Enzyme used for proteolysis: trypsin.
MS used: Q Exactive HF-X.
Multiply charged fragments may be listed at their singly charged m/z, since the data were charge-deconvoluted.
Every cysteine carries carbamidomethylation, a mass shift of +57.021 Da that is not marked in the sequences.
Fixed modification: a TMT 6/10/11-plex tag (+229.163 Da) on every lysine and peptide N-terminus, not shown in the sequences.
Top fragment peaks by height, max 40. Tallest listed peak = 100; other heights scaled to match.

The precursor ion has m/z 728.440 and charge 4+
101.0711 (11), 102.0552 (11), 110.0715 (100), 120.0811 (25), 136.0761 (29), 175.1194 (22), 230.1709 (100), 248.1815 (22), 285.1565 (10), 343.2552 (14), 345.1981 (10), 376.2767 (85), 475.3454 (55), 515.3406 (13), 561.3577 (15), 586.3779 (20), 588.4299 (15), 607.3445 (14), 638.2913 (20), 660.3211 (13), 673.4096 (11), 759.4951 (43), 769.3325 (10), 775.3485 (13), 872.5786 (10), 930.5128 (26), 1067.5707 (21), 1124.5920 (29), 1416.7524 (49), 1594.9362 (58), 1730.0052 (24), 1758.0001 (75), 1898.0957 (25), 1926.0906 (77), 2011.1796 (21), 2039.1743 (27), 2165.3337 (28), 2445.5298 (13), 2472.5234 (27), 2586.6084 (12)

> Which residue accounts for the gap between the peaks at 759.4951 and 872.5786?
Gap: 113.0835 | Match: leucine or isoleucine (L/I) | Residue mass: 113.0841

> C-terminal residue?
Lysine (K)

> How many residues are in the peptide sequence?
Number of residues: 21.

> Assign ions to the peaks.
Q immonium	101.0711
E immonium	102.0552
H immonium	110.0715
Y immonium	136.0761
tag ion	230.1709
int. IGN	285.1565
b1	343.2552
y1	376.2767
y2	475.3454
b3	515.3406
b4	586.3779
y3	588.4299
b5	673.4096
y5	759.4951
y6	872.5786
b7	930.5128
b8	1067.5707
b9	1124.5920
b11	1594.9362
a12	1730.0052
b12	1758.0001
a14	1898.0957
b14	1926.0906
a15	2011.1796
b15	2039.1743

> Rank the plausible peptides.
ITAASQEHGLKYPALIGNLVK
Estimated confidence: confident

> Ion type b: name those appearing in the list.
b1, b3, b4, b5, b7, b8, b9, b11, b12, b14 and b15.

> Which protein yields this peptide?
Large ribosomal subunit protein bL20m (MRPL20, Q9BYC9), residues 72 to 92.

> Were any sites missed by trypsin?
Yes, 1: after K11.